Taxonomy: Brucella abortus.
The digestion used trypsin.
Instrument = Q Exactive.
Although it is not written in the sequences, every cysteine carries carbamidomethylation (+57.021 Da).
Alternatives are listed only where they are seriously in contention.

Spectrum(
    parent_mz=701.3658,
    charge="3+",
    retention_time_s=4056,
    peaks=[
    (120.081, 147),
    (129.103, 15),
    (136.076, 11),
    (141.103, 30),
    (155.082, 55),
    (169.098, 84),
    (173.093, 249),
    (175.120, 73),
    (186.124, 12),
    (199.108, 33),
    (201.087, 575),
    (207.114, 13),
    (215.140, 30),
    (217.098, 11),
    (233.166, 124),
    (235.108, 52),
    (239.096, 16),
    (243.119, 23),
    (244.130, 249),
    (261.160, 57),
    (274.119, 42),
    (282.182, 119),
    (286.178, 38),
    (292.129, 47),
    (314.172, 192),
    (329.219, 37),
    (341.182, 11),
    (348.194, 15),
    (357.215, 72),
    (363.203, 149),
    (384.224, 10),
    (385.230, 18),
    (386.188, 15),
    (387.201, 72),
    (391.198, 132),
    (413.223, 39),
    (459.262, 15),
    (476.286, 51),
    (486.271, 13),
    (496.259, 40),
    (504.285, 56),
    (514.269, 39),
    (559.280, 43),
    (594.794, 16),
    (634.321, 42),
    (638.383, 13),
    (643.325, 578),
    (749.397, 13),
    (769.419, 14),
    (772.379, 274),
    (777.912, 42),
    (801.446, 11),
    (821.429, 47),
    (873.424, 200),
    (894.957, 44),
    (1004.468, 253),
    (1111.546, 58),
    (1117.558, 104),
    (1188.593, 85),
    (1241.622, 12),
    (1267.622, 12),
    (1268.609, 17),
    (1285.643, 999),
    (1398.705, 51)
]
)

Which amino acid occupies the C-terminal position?
R = arginine.

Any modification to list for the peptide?
No reportable modification.

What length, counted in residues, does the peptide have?
Number of residues: 19.

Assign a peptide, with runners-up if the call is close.
AEIFSGVIPALMTPCKPDR
P(correct): 0.99

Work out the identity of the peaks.
1285.643  y11
643.325  y11^2+
201.087  b2
772.379  y6
1004.468  y8
244.130  int SGV
173.093  a2
873.424  y7
314.172  b3
120.081  imm F
391.198  int FSGV
233.166  int IF-28
282.182  int IPA
1117.558  y9
1188.593  y10
169.098  int PA
175.120  y1
357.215  int SGVI
387.201  y3
261.160  int IF
235.108  int FS
821.429  y15^2+
292.129  int FSG
894.957  y16^2+
559.280  y9^2+
274.119  int FSG-18
777.912  y14^2+
634.321  y11-18^2+
413.223  int PALM
514.269  int PALMT
286.178  a3
199.108  int TP
141.103  int PA-28
1268.609  y11-17
594.794  y10^2+
348.194  int IFS
386.188  int PCK
207.114  int FS-28
749.397  y13^2+
1267.622  y11-18
341.182  int KPD
217.098  int FS-18

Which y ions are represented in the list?
y1, y3, y6, y7, y8, y9, y10, y11, y13, y14, y15 and y16.